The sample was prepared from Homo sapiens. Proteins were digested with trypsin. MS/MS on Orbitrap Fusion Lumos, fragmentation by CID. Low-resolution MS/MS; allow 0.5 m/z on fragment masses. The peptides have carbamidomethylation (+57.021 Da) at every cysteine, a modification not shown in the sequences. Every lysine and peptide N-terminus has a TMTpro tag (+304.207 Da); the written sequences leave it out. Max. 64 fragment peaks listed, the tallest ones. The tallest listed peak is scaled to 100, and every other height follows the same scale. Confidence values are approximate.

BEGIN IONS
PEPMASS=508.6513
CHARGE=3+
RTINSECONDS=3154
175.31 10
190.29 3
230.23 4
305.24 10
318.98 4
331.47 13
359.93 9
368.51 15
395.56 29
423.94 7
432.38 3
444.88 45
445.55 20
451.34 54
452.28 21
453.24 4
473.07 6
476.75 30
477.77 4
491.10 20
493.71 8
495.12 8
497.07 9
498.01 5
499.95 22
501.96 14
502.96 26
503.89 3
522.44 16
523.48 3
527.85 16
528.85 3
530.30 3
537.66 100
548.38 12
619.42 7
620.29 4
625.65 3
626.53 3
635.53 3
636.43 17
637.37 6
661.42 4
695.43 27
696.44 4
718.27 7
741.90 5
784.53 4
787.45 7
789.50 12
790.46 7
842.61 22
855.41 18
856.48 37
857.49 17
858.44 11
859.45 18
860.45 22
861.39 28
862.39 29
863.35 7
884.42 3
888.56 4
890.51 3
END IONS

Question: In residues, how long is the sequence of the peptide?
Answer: 9 residues long.

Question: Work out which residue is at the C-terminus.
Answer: Lysine, i.e. K.

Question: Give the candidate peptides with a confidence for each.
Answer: ISGVQVNAK
Chance of being right: 99%

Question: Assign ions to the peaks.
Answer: 451.34: y1 | 522.44: y2 | 636.43: y3 | 368.51: y4^2 | 432.38: y5^2 | 661.42: b4 | 331.47: b4^2 | 789.50: b5 | 395.56: b5^2 | 888.56: b6 | 444.88: b6^2 | 501.96: b7^2 | 537.66: b8^2 | 619.42: y3-NH3 | 502.96: p-H2O^3 | 452.28: y1 isotope | 523.48: y2 isotope | 637.37: y3 isotope | 790.46: b5 isotope